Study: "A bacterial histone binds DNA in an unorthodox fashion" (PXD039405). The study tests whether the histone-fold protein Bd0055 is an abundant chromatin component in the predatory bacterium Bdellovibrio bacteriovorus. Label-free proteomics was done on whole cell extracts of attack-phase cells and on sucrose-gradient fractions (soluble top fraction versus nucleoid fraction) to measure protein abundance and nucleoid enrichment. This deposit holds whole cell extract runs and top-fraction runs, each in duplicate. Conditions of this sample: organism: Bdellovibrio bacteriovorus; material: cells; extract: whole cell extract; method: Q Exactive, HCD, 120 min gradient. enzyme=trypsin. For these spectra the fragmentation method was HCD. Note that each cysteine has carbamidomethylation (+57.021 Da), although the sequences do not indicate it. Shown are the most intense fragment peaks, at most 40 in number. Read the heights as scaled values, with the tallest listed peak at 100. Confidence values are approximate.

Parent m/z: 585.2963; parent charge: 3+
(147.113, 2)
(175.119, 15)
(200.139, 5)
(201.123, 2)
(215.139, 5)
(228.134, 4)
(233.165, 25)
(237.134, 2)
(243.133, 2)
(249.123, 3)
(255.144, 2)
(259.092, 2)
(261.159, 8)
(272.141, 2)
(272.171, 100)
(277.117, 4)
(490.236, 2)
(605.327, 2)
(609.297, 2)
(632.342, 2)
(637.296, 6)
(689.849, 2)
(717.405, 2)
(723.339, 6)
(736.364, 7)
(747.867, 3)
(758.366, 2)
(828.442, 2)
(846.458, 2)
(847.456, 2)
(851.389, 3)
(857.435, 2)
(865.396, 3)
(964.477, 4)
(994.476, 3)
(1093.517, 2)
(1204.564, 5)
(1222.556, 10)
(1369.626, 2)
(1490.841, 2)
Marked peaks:
y1: 175.119
y2: 272.171
y6: 758.366
y7: 857.435
b2: 261.159
y2-NH3: 255.144
a2: 233.165
internal-EL-CO: 215.139
internal-HV: 237.134
internal-EL: 243.133
internal-FE-CO: 249.123
internal-EE: 259.092
internal-FE: 277.117
Likeliest peptide: LFEELGAHVEELDPR (high)
Modified residues: none | Molecular formula: C78H120N20O26 | Calculated monoisotopic mass: 1752.8683 Da | Error: -0.7 ppm | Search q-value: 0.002 | Protein: Amidase (B9G79_05750, A0A1Z3N6M9) | Position in protein: 300-314 | Organism: Bdellovibrio bacteriovorus | Measured neutral mass: 1752.867 Da | Order not fixed by the main ion series: L1-F2, E3-H8, E10-D13